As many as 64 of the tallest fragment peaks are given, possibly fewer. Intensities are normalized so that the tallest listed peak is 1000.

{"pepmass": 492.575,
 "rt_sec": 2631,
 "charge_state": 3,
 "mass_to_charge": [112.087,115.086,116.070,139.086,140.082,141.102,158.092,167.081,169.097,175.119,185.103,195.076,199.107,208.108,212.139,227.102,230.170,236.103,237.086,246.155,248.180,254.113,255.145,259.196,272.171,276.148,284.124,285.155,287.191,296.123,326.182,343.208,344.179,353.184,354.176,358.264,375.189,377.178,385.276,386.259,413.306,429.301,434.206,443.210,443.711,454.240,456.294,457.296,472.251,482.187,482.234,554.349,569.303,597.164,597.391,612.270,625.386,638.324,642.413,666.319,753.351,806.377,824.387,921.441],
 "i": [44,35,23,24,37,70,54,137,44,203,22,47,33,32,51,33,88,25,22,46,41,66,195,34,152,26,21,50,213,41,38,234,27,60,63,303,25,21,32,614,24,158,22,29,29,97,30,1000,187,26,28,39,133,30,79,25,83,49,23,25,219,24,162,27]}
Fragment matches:
175.119	y1
272.171	y2
343.208	y3
472.251	y4
569.303	y5
285.155	y5^2+
287.191	b1
386.259	b2
457.296	b3
554.349	b4
625.386	b5
158.092	y1-NH3
255.145	y2-NH3
326.182	y3-NH3
454.240	y4-H2O
276.148	y5-H2O^2+
638.324	y6-H3PO4
753.351	y7-H3PO4
377.178	y7-H3PO4^2+
824.387	y8-H3PO4
921.441	y9-H3PO4
259.196	a1
358.264	a2
429.301	a3
597.391	a5
141.102	internal AP-CO
169.097	internal AP
199.107	internal PE-CO
227.102	internal PE
284.124	internal PAD
112.087	imm R-NH3
230.170	whole tag
Proposed sequence: [TMT6plex]-GVAPADS[Phospho]PEAPR - 99%
Mods: a TMT 6/10/11-plex tag on the N-terminus and phosphorylation on S7 | Intensity explained: 80% | Protein: Ankyrin repeat and IBR domain-containing protein 1 (ANKIB1, Q9P2G1) | Residues: 731-742 | Taxon: Homo sapiens | Order taken from the database: D6-S7

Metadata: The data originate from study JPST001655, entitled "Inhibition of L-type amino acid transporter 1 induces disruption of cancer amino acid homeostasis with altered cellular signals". The sample was obtained from Homo sapiens. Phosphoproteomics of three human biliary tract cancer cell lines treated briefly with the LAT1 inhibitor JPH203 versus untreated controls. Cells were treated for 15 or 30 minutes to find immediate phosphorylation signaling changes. Peptides were produced with trypsin as the protease. Spectrometer: Q Exactive.